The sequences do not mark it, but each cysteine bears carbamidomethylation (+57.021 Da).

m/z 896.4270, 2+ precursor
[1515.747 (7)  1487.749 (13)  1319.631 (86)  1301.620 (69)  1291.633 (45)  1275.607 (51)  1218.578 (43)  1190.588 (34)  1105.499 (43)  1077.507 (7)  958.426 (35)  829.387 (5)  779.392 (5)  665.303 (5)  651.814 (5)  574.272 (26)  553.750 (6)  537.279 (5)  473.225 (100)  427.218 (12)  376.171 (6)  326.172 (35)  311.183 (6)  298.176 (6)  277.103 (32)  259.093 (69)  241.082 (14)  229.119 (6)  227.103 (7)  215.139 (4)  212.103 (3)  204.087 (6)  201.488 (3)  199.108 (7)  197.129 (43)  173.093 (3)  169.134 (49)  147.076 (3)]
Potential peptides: {"GPRPEEYEFLTPVEE": "99%"}
PTMs: none | Molecular formula: C81H118N18O28 | Precursor mass error: +1.8 ppm | Bond coverage: 9 of 14 | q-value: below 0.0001 | Protein: Rho GDP-dissociation inhibitor 2 (Arhgdib, Q61599) | Taxon: Mus musculus | Measured neutral mass: 1790.839 Da | Residues the ladder does not order: G1-R3, P4-E5, E6-Y7
Peak labels: y2 277.103 | y3 376.171 | y4 473.225 | y5 574.272 | b3 311.183 | b5 537.279 | b7 829.387 | b8 958.426 | b9 1105.499 | b10 1218.578 | b11 1319.631 | b13 1515.747 | y2-H2O 259.093 | b11-H2O 1301.620 | a9 1077.507 | a10 1190.588 | a11 1291.633 | a13 1487.749 | int. PV-CO 169.134 | int. PV 197.129 | int. TP 199.108 | int. LT 215.139 | int. PE 227.103 | int. VE 229.119 | int. TPV 298.176 | int. PVE 326.172 | int. TPVE 427.218

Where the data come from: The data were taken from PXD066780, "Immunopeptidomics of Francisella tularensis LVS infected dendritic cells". Which protease was used? None; the peptides were measured undigested. The instrument was Q Exactive.